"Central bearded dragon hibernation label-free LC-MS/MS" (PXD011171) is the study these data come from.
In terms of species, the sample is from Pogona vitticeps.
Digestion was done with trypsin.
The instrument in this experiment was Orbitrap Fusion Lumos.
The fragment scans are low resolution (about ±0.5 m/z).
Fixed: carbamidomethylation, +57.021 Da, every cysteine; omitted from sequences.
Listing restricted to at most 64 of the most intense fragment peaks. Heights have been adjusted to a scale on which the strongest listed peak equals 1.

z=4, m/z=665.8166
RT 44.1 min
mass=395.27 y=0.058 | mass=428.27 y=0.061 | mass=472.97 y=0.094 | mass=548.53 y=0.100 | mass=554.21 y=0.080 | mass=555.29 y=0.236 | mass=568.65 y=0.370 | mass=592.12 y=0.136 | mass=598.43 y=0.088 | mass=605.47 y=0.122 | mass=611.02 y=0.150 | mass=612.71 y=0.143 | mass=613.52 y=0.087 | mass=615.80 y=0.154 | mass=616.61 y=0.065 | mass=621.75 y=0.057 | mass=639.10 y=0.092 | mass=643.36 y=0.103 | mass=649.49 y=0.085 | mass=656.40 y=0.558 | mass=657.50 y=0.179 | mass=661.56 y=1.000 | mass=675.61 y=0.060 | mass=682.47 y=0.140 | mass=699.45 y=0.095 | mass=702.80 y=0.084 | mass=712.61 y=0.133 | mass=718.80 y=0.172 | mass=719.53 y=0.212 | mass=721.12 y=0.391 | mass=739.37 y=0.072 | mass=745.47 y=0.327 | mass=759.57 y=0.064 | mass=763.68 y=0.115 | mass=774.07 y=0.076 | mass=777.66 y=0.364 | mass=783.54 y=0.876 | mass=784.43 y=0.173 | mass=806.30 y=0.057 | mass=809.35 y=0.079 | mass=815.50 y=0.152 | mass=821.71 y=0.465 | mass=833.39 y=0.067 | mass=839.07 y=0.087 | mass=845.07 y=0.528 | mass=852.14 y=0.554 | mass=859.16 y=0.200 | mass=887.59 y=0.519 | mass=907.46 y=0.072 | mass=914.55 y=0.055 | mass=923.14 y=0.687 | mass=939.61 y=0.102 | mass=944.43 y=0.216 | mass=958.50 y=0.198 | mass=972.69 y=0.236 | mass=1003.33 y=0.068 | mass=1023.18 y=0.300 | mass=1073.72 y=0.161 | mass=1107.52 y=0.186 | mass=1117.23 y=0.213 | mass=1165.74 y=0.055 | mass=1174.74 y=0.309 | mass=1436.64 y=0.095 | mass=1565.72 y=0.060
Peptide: KALDSTTVAAHESEIYCKTCYGR - secure, 99%
Elemental formula: C112H178N32O39S2 | Calculated monoisotopic mass: 2659.2370 Da | Precursor error: +0.1 ppm | Intensity explained: 80% | Bond coverage: 19 of 22 | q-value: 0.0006 | Protein: Cysteine and glycine-rich protein 3 (CSRP3, A0A6J0SQ70) | Position in protein: 42-64 | Observed mass: 2659.237 Da
Labelled peaks: 395.27 is y(3) +YGR, 555.29 is y(4) +C, 784.43 is y(6) +KT, 944.43 is y(7) +C, 472.97 is y(7)++, 1107.52 is y(8) +Y, 554.21 is y(8)++, 611.02 is y(9)++ +I, 675.61 is y(10)++ +E, 1436.64 is y(11) +S, 718.80 is y(11)++, 1565.72 is y(12) +E, 783.54 is y(12)++, 852.14 is y(13)++ +H, 568.65 is y(13)+++, 592.12 is y(14)+++ +A, 923.14 is y(15)++ +A, 615.80 is y(15)+++, 972.69 is y(16)++ +V, 1023.18 is y(17)++ +T, 682.47 is y(17)+++, 1073.72 is y(18)++ +T, 1117.23 is y(19)++ +S, 745.47 is y(19)+++, 1174.74 is y(20)++ +D, 845.07 is y(22)+++ +AL, 428.27 is b(4), 958.50 is b(10), 548.53 is b(11)++ +H, 612.71 is b(12)++ +E, 721.12 is b(14)++ +SE, 777.66 is b(15)++ +I, 859.16 is b(16)++ +Y, 1003.33 is b(18)++ +CK, 702.80 is b(19)+++ +T, 1165.74 is y(20)-H2O++, 598.43 is b(6)-H2O, 699.45 is b(7)-H2O, 656.40 is y(5) or b(13)++, 887.59 is y(14)++ or b(9), 661.56 is precursor-H2O++++